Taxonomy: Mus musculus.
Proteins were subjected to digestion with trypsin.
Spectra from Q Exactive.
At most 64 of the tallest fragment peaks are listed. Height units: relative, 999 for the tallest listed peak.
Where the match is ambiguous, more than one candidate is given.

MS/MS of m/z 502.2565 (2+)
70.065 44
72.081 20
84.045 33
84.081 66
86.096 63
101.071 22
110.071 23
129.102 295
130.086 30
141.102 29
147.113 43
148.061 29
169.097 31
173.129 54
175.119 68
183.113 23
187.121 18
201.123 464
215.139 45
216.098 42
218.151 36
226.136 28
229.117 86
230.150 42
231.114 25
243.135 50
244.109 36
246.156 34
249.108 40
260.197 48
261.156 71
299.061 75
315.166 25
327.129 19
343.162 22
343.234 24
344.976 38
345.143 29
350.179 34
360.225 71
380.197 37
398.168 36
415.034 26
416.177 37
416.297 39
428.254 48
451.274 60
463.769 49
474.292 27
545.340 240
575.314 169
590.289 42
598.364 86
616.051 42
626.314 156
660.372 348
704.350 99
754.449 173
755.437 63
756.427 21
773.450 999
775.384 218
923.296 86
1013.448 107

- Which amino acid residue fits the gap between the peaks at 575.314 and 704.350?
  For a gap of 129.036, the match is glutamate (E), with residue mass 129.043.

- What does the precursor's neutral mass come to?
  That works out to 1002.498 Da: (m/z − 1.00728) × 2.

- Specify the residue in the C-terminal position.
  K (lysine).

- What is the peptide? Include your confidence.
  DIAESQVNK
Probability correct: 99%
Next best: nothing close

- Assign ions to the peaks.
  - imm V, 72.081
- imm E-18, 84.045
- imm K-17, 84.081
- imm L/I, 86.096
- imm Q, 101.071
- y1-18, 129.102
- y1-17, 130.086
- y1, 147.113
- a2, 201.123
- b2, 229.117
- y2, 261.156
- internal SQV, 315.166
- internal ESQ-18, 327.129
- internal ESQ, 345.143
- y3, 360.225
- internal AESQ, 416.177
- y5, 575.314
- y6, 704.350
- y7, 775.384

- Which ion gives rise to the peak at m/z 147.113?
  That's y1 at m/z 147.113, in other words the last residue (K), charge 1+.